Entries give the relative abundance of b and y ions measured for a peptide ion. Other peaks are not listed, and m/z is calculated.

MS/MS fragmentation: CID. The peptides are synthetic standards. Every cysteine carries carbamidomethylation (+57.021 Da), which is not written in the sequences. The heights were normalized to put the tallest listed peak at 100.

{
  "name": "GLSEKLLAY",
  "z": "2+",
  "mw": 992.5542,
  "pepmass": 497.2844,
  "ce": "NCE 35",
  "x": [171.113, 182.081, 253.118, 258.145, 304.194, 314.687, 366.202, 371.229, 387.187, 406.747, 412.232, 468.774, 479.286, 515.282, 607.381, 628.366, 736.424, 741.451, 812.488, 823.456],
  "abundance": [12, 59, 45, 4, 1, 1, 6, 1, 3, 10, 25, 2, 14, 3, 10, 9, 9, 65, 100, 64],
  "label": ["b2", "y1", "y2", "b3", "y5^2+", "b6^2+", "y3", "b7^2+", "b4", "b8^2+", "y7^2+", "y8^2+", "y4", "b5", "y5", "b6", "y6", "b7", "b8", "y7"]
}

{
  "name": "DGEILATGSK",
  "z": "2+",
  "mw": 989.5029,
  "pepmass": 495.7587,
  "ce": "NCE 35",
  "x": [147.113, 173.056, 232.129, 234.145, 291.166, 302.098, 345.213, 392.214, 409.735, 415.182, 438.245, 463.251, 528.266, 576.335, 599.304, 689.419, 700.351, 757.373, 818.462, 844.405, 875.483],
  "abundance": [2, 7, 1, 3, 10, 45, 2, 24, 6, 44, 3, 58, 25, 100, 15, 67, 8, 2, 4, 6, 1],
  "label": ["y1", "b2", "y5^2+", "y2", "y3", "b3", "y7^2+", "y4", "y8^2+", "b4", "y9^2+", "y5", "b5", "y6", "b6", "y7", "b7", "b8", "y8", "b9", "y9"]
}

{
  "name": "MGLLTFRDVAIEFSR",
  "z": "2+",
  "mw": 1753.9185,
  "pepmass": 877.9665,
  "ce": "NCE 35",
  "x": [262.151, 302.153, 409.219, 410.231, 411.229, 415.237, 516.285, 517.279, 538.262, 609.339, 620.328, 651.346, 663.353, 670.852, 673.860, 722.383, 727.394, 747.395, 783.936, 790.911, 812.446, 819.455, 821.452, 934.482, 936.479, 1033.550, 1104.587, 1217.671, 1239.648, 1340.696, 1346.714, 1453.780, 1493.782, 1566.864, 1580.814],
  "abundance": [1, 7, 29, 7, 2, 2, 4, 2, 13, 5, 12, 14, 4, 5, 4, 26, 9, 14, 10, 5, 14, 23, 100, 63, 34, 15, 19, 31, 3, 1, 56, 1, 8, 1, 17],
  "label": ["y2", "b3", "y3", "b7^2+", "y7^2+", "b4", "b5", "b9^2+", "y4", "b11^2+", "y10^2+", "y5", "b6", "y11^2+", "b12^2+", "y6", "y12^2+", "b13^2+", "y13^2+", "b14^2+", "y14^2+", "b7", "y7", "b8", "y8", "b9", "b10", "b11", "y10", "y11", "b12", "y12", "b13", "y13", "b14"]
}

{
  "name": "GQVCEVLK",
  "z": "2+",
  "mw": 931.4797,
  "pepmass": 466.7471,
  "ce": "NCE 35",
  "x": [147.113, 186.087, 260.197, 285.156, 324.673, 359.265, 374.207, 438.236, 445.186, 488.308, 574.229, 648.339, 673.297, 747.407, 786.381],
  "abundance": [8, 52, 7, 21, 1, 3, 4, 2, 3, 5, 2, 65, 7, 100, 19],
  "label": ["y1", "b2", "y2", "b3", "y5^2+", "y3", "y6^2+", "y7^2+", "b4", "y4", "b5", "y5", "b6", "y6", "b7"]
}

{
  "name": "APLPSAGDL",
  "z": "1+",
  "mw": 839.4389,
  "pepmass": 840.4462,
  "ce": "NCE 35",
  "x": [247.129, 282.181, 304.150, 375.187, 379.234, 462.219, 466.266, 537.303, 559.272, 594.325, 672.356, 709.352, 769.409],
  "abundance": [1, 1, 1, 2, 1, 1, 2, 7, 100, 5, 15, 27, 4],
  "label": ["y2", "b3", "y3", "y4", "b4", "y5", "b5", "b6", "y6", "b7", "y7", "b8", "y8"]
}

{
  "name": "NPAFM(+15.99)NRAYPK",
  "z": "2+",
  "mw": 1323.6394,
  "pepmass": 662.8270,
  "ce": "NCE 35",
  "x": [212.103, 244.166, 283.140, 407.229, 424.198, 430.208, 448.226, 459.716, 478.266, 521.761, 541.248, 557.279, 577.244, 589.774, 605.805, 634.367, 691.287, 748.410, 847.388, 895.445, 918.425, 1042.514, 1081.488, 1113.551, 1178.541, 1210.604],
  "abundance": [4, 39, 5, 7, 1, 3, 1, 4, 4, 5, 8, 7, 3, 4, 35, 6, 1, 6, 3, 7, 11, 16, 100, 4, 1, 1],
  "label": ["b2", "y2", "b3", "y3", "b7^2+", "b4", "y7^2+", "b8^2+", "y4", "y8^2+", "b9^2+", "y9^2+", "b5", "b10^2+", "y10^2+", "y5", "b6", "y6", "b7", "y7", "b8", "y8", "b9", "y9", "b10", "y10"]
}

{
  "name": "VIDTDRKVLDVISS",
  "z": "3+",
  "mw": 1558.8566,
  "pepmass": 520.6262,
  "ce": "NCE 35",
  "x": [193.082, 213.160, 306.166, 328.187, 405.234, 414.732, 429.234, 430.758, 464.267, 508.809, 544.261, 566.322, 578.322, 616.846, 627.856, 633.345, 674.359, 684.398, 700.362, 727.914, 730.901, 732.414, 828.457, 860.509, 927.526, 1016.610, 1040.610, 1155.637, 1254.705],
  "abundance": [8, 2, 1, 1, 1, 1, 1, 1, 2, 100, 1, 1, 2, 1, 4, 1, 13, 55, 6, 33, 1, 1, 1, 1, 1, 1, 1, 1, 1],
  "label": ["y2", "b2", "y3", "b3", "y4", "b7^2+", "b4", "y8^2+", "b8^2+", "y9^2+", "b5", "y10^2+", "b10^2+", "y11^2+", "b11^2+", "y6", "y12^2+", "b12^2+", "b6", "b13^2+", "y13^2+", "y7", "b7", "y8", "b8", "y9", "b9", "b10", "b11"]
}

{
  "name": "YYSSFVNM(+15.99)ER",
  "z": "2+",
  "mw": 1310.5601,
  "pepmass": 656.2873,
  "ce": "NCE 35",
  "x": [304.162, 327.134, 406.192, 414.166, 451.197, 493.224, 501.198, 565.240, 574.756, 648.266, 664.308, 747.335, 811.377, 861.378, 898.409, 985.441, 1008.413, 1137.456, 1148.504],
  "abundance": [6, 25, 2, 11, 6, 10, 3, 43, 7, 13, 37, 11, 22, 2, 25, 100, 3, 3, 2],
  "label": ["y2", "b2", "y6^2+", "b3", "y3", "y8^2+", "b4", "y4", "y9^2+", "b5", "y5", "b6", "y6", "b7", "y7", "y8", "b8", "b9", "y9"]
}